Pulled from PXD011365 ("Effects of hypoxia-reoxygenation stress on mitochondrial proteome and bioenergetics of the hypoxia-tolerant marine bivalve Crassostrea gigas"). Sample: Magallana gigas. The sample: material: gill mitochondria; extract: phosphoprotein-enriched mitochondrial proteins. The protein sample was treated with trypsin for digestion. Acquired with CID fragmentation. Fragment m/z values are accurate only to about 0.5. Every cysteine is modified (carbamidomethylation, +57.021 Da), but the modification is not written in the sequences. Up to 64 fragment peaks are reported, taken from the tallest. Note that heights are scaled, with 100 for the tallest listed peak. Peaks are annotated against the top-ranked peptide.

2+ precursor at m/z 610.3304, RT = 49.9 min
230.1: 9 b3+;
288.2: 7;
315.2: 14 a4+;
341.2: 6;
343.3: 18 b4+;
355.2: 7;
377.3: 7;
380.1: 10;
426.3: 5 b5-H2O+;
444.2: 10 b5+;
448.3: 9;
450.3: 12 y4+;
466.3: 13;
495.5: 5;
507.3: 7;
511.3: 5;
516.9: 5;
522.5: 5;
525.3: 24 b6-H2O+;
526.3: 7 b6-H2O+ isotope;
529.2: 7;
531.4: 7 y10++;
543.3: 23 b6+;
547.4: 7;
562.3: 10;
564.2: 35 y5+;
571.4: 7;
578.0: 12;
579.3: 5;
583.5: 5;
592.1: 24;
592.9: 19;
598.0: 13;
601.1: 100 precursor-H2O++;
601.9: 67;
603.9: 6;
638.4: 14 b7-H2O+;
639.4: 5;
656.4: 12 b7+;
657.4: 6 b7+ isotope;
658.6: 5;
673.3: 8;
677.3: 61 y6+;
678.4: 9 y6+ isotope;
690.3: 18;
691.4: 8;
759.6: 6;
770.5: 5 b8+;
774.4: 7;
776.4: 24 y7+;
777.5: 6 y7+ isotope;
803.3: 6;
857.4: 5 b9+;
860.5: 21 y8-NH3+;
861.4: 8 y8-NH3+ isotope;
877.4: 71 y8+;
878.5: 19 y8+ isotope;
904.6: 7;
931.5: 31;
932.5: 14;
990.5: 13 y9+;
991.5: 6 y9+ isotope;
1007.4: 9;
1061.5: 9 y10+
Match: SAAITVLNSESK
Estimated probability: 0.99
Modified residues: none
Calculated mass: 1218.6456 Da
Precursor error: +0.5 ppm
Precursor neutral mass: 1218.646 Da